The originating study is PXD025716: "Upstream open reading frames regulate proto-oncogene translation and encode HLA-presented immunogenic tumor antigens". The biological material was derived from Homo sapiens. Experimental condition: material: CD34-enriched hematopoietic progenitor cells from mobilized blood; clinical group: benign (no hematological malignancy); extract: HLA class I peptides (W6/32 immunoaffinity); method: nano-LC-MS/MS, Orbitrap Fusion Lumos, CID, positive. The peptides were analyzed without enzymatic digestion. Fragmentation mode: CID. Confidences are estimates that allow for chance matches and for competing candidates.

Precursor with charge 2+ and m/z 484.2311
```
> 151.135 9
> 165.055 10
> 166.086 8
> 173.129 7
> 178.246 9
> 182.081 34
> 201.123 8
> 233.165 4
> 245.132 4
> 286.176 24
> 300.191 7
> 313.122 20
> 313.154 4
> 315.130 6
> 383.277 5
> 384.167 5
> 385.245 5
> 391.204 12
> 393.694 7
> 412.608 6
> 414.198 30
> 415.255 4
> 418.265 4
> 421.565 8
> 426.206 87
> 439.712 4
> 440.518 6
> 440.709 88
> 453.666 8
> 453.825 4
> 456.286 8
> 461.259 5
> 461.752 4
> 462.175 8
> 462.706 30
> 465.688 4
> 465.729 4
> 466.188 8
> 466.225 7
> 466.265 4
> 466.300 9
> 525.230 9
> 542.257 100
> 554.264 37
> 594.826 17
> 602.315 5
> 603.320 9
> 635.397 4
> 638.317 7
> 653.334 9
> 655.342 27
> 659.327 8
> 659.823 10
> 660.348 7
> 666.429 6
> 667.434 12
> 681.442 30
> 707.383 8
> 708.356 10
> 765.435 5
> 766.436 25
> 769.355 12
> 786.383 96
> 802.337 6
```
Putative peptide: NEAVGALMY
Conf.: 0.99
Could also be: none found
Modified residues: none; Molecular formula: C42H66N10O14S; Backbone bonds with an ion: 5 of 8; Source protein: C-terminal-binding protein 1 (CTBP1, Q13363); Residues: 68-76; Taxon: Homo sapiens; Observed mass: 966.448 Da; Residues whose order the peaks leave open: N1-A3, G5-A6
Matched peaks: 542.26 (b(6)); 786.38 (b(8)); 426.21 (y(3)); 554.26 (y(5)); 182.08 (y(1)); 414.20 (b(4)); 655.34 (b(7)); 313.12 (y(2)); 769.36 (b(8)-17); 525.23 (b(6)-17); 653.33 (y(6)); 638.32 (b(7)-17); 315.13 (b(3)); 245.13 (int. LM)